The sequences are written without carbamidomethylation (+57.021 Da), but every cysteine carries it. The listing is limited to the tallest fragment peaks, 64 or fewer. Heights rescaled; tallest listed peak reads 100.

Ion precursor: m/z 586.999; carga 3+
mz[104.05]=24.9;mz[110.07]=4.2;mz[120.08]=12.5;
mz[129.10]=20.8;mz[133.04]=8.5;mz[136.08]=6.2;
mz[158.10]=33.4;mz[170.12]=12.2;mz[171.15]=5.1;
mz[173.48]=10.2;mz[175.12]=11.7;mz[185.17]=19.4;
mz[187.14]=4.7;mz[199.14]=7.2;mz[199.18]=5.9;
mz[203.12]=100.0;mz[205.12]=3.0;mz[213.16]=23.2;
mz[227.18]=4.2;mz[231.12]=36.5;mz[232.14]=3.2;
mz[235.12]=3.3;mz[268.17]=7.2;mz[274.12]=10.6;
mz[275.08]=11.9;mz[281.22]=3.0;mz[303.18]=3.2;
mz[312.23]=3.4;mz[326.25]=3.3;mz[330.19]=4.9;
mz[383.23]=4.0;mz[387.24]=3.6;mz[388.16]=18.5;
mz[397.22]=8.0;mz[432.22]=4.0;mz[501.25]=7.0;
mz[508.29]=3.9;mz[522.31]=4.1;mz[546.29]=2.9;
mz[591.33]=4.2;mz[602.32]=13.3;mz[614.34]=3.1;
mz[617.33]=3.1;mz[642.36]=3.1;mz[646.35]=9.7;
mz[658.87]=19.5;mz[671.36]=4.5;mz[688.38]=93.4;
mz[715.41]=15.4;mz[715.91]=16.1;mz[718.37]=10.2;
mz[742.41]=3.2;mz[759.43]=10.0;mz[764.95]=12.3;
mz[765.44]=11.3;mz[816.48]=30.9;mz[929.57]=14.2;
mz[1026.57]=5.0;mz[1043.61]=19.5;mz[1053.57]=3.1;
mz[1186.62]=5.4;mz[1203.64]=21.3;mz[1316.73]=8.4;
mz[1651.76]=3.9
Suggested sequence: MVVLLCNLKPAK[hydroxyisobutyryl]MR
Probability: 85%
Other candidates: -
Modifications: hydroxyisobutyrylation on K12; Formula: C77H139N21O19S3; Calculated monoisotopic mass: 1757.9718 Da; Matched intensity: 72%; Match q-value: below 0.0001
Assignments:
175.12: y1
591.33: y4
688.38: y5
816.48: y6
929.57: y7
1043.61: y8
522.31: y8^2
1203.64: y9
602.32: y9^2
1316.73: y10
658.87: y10^2
715.41: y11^2
764.95: y12^2
231.12: b2
330.19: b3
671.36: y5-NH3
1026.57: y8-NH3
1186.62: y9-NH3
203.12: a2
171.15: internal VV-CO
185.17: internal VL-CO
199.14: internal VV
199.18: internal LL-CO
213.16: internal VL
227.18: internal LL
274.12: internal LC
275.08: internal CN
312.23: internal VVL
326.25: internal VLL
383.23: internal PAK[hydroxyisobutyryl]
388.16: internal LCN
501.25: internal LLCN
104.05: Imm-M
133.04: Imm-C(cam)

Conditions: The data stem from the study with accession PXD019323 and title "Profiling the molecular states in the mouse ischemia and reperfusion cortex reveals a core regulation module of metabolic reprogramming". Species sampled: Mus musculus. Digested with trypsin. Fragmentation by HCD; spectra measured on Q Exactive Plus.